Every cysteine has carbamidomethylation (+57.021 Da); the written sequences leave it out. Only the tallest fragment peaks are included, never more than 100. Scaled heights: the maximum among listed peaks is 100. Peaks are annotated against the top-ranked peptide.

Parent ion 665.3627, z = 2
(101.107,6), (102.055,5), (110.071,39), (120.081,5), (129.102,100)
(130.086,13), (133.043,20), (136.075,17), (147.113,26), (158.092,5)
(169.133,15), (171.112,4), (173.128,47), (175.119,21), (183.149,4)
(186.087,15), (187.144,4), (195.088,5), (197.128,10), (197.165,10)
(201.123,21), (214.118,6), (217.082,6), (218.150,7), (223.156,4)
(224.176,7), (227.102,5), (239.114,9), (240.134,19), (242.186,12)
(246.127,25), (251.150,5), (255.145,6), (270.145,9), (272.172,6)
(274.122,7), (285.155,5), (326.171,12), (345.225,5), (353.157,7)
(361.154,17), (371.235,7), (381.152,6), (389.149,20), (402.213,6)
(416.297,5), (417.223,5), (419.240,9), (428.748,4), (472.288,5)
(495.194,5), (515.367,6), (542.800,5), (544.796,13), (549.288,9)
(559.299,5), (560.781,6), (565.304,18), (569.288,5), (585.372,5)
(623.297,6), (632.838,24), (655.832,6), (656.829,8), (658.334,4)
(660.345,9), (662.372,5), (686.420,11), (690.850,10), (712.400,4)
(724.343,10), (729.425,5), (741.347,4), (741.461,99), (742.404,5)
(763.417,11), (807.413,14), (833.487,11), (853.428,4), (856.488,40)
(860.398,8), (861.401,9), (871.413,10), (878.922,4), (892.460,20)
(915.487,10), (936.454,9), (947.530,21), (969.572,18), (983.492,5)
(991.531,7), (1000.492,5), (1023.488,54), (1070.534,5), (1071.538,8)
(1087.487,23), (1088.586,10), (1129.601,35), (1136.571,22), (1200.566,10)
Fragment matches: 175.119 = y1; 416.297 = y3; 515.367 = y4; 741.461 = y6; 371.235 = y6++; 856.488 = y7; 428.748 = y7++; 969.572 = y8; 1129.601 = y9; 565.304 = y9++; 201.123 = b2; 361.154 = b3; 158.092 = y1-NH3; 173.128 = a2; 326.171 = internal IDP; 389.149 = internal CID; 101.107 = imm(K); 102.055 = imm(E); 133.043 = imm(C(cam))
Assignment: TVCIDPEVIKR (confidence 0.99)
Formula: C57H100N16O18S
Calculated mass: 1328.7122 Da
Precursor mass error: -1.0 ppm
Cleavages seen: 7 of 10
Probable second peptide in the scan: KLSEFTGM[+15.9949]PFR, charge 2, m/z 664.84; its peaks: 242.186 = b2; 419.240 = y3; 623.297 = y5; 724.343 = y6; 871.413 = y7; 1087.487 = y9; 1200.566 = y10

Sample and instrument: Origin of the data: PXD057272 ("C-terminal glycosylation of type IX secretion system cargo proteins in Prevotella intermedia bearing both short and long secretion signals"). Sample from Prevotella intermedia ATCC 25611 = DSM 20706. Recorded for this sample: strain: ATCC 25611; medium: brain-heart infusion and tryptic soy broth with hemin, vitamin K and cysteine; time: 24 h growth. Digestion enzyme: trypsin. MS/MS acquired on Orbitrap Fusion Lumos.